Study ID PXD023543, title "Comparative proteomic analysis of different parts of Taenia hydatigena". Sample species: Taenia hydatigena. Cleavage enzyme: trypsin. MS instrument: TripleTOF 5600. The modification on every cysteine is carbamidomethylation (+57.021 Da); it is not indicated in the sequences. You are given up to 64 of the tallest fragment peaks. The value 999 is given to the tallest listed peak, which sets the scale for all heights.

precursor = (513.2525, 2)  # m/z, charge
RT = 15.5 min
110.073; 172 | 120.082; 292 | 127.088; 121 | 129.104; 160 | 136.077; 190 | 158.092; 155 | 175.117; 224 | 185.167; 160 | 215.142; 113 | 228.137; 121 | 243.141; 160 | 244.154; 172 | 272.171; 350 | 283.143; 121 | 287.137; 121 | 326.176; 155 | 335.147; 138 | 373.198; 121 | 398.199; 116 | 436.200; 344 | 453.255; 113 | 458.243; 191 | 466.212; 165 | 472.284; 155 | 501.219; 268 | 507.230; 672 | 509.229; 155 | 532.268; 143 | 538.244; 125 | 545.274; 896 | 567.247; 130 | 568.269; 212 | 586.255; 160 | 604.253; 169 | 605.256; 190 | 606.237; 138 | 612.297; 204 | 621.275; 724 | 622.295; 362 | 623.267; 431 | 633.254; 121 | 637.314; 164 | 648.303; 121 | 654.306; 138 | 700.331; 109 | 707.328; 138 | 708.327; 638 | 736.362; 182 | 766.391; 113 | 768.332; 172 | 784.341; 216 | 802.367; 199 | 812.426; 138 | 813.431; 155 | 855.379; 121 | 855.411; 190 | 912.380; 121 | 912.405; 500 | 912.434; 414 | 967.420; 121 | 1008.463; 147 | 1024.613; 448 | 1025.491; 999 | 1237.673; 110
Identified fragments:
| m/z | ion |
|---|---|
| 120.082 | immonium F |
| 136.077 | immonium Y |
| 158.092 | y1-NH3 |
| 175.117 | y1 |
| 272.171 | y2 |
| 458.243 | y4 |
| 545.274 | y5 |
| 568.269 | b5 |
| 708.327 | y6 |
| 855.411 | y7 |
| 912.434 | y8 |
Leading candidate: IGFYSGEPR (very strong, 99%)
Modified residues: none | Molecular formula: C47H68N12O14 | Precursor mass error: -7.2 ppm | Intensity explained: 25% | Bonds covered: 7 of 8